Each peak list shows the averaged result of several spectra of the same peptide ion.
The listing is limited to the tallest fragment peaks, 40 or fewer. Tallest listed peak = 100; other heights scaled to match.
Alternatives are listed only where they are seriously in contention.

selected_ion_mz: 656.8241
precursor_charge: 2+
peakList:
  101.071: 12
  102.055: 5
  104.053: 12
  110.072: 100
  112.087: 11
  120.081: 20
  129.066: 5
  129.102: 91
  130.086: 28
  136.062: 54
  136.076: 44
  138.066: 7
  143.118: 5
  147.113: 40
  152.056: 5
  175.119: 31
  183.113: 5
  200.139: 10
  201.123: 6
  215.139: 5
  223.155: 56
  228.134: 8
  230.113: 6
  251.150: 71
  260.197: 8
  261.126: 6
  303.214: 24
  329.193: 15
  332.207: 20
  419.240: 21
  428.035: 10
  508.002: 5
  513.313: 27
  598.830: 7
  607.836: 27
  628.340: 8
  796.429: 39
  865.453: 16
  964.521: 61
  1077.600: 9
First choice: HLVS(ph)PADALPGR, probability 0.99
Chemical formula: C54H90N17O19P | Theoretical neutral mass: 1311.6337 Da | Explained intensity: 54% | Cleavages seen: 6 of 11 | Protein: Peptide methionine sulfoxide reductase MsrA (msrA, P0A744) | Organism: Escherichia coli
Assignments: 175.119 = y1; 329.193 = y3; 513.313 = y5; 628.340 = y6; 796.429 = y8; 251.150 = b2; 865.453 = y9-H3PO4; 964.521 = y10-H3PO4; 1077.600 = y11-H3PO4; 332.207 = b3-H2O; 419.240 = b4-H3PO4; 223.155 = a2; 607.836 = p-H3PO4 2+; 110.072 = immonium H; 112.087 = immonium R-NH3

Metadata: The sample was taken from Escherichia coli. Fragmentation was carried out by HCD.